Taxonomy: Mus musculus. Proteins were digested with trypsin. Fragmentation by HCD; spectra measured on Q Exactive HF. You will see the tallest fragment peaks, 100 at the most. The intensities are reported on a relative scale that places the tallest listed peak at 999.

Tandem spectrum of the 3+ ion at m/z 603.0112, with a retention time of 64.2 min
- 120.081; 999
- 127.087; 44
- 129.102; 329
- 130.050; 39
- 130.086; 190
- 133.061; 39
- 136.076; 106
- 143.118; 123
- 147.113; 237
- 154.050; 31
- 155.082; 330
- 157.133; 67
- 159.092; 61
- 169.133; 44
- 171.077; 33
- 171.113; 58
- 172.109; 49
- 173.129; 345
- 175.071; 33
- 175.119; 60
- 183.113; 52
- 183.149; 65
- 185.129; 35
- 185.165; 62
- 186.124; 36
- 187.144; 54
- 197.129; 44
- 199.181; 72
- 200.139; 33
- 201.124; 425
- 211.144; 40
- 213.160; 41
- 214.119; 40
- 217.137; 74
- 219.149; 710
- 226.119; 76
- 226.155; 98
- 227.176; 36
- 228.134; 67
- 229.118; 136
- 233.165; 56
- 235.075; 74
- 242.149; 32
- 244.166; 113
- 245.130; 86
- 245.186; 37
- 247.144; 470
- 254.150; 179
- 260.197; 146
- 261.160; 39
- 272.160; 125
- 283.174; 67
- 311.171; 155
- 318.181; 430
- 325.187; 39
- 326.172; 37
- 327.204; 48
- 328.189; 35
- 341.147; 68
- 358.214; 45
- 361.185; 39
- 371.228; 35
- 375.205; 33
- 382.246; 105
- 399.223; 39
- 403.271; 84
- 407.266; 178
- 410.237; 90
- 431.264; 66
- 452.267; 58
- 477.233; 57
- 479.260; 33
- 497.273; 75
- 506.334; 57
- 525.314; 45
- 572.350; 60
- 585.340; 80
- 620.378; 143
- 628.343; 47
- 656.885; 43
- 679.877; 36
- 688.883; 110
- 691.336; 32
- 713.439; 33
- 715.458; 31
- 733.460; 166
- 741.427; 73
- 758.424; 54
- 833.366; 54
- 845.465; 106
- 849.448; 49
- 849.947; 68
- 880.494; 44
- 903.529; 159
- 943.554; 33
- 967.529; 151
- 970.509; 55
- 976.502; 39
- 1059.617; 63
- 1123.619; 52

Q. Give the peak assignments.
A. 147.113 [y(1) +K] | 260.197 [y(2) +L] | 407.266 [y(3) +F] | 506.334 [y(4) +V] | 620.378 [y(5) +N] | 733.460 [y(6) +L] | 880.494 [y(7) +M(ox)] | 967.529 [y(8) +S] | 1123.619 [y(10) +GV] | 688.883 [y(13)^2+ +PGV] | 247.144 [b(2) +FV] | 318.181 [b(3) +A] | 431.264 [b(4) +L] | 585.340 [b(6) +PG] | 741.427 [b(8) +VG] | 129.102 [y(1)-18] | 130.086 [y(1)-17] | 903.529 [y(8)-64] | 1059.617 [y(10)-64] | 656.885 [y(13)-64^2+] | 679.877 [y(13)-18^2+] | 219.149 [a(2)] | 403.271 [a(4)] | 713.439 [a(8)] | 127.087 [internal-PG-28] | 143.118 [internal-VA-28] | 155.082 [internal-PG] | 157.133 [internal-AL-28] | 171.113 [internal-VA] | 183.149 [internal-LP-28] | 185.129 [internal-AL] | 186.124 [internal-NV-28] | 200.139 [internal-LN-28] | 211.144 [internal-LP] | 214.119 [internal-NV] | 228.134 [internal-LN] | 233.165 [internal-FL-28] | 235.075 [internal-SM(ox)] | 254.150 [internal-PGV] | 261.160 [internal-FL] | 311.171 [internal-PGVG] | 327.204 [internal-LNV] | 361.185 [internal-NVF] | 410.237 [internal-PGVGV] | 497.273 [internal-PGVGVS] | 120.081 [immonium F]

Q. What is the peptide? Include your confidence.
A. FVALPGVGVSM(ox)LNVFLK (high, 99%)

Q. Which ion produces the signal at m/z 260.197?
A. The signal at m/z 260.197 corresponds to y(2), namely the last 2 residues (LK), charge 1+.

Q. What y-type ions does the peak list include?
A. y1, y2, y3, y4, y5, y6, y7, y8, y10 and y13.